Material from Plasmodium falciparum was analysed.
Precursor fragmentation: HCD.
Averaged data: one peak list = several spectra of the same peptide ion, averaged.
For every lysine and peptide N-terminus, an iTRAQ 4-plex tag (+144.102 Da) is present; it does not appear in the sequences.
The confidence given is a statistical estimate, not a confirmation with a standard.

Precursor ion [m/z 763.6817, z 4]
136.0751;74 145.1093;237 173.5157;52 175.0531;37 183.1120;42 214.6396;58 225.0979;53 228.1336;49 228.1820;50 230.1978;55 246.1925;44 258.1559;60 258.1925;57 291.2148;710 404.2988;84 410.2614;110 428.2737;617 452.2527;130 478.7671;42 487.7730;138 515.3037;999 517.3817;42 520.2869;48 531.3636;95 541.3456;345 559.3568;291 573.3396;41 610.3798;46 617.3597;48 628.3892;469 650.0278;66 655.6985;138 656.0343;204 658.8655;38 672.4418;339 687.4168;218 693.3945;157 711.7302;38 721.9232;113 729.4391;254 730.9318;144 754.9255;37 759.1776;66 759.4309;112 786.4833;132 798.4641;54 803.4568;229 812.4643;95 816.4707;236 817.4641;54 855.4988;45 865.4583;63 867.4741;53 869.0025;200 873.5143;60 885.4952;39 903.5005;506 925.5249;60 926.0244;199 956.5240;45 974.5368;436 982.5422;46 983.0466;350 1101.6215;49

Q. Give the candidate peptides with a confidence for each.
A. ISTLINSLDKSYLNNLASSTLSHK
Match probability: 0.99

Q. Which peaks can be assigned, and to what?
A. {"y1 +K": 291.2148, "y2 +H": 428.2737, "y2^2": 214.6396, "y3 +S": 515.3037, "y3^2": 258.1559, "y4 +L": 628.3892, "y5 +T": 729.4391, "y6 +S": 816.4707, "y7 +S": 903.5005, "y7^2": 452.2527, "y8 +A": 974.5368, "y8^2": 487.7730, "b1 +I": 258.1925, "b4 +STL": 559.3568, "b5 +I": 672.4418, "b6 +N": 786.4833, "b7 +S": 873.5143, "b9 +LD": 1101.6215, "b10^2 +K": 687.4168, "b11^2 +S": 730.9318, "b12^2 +Y": 812.4643, "b13^2 +L": 869.0025, "b14^2 +N": 926.0244, "b15^2 +N": 983.0466, "y2-H2O": 410.2614, "y4-H2O": 610.3798, "y6-H2O": 798.4641, "y7-H2O": 885.4952, "y8-H2O": 956.5240, "y8-H2O^2": 478.7671, "b4-H2O": 541.3456, "b7-H2O": 855.4988, "b11-H2O^2": 721.9232, "b12-H2O^2": 803.4568, "a1": 230.1978, "a4": 531.3636, "precursor-H2O^4": 759.1776, "precursor-NH3^4": 759.4309, "SH internal": 225.0979, "IN internal": 228.1336, "immonium Y": 136.0751, "tag ion": 145.1093, "y6 isotope": 817.4641}

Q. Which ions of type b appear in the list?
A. b1, b4, b5, b6, b7, b9, b10, b11, b12, b13, b14 and b15.

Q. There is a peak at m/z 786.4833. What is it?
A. The ion at m/z 786.4833 is b6, corresponding to the first 6 residues (ISTLIN), charge 1+.

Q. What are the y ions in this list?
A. y1, y2, y3, y4, y5, y6, y7 and y8.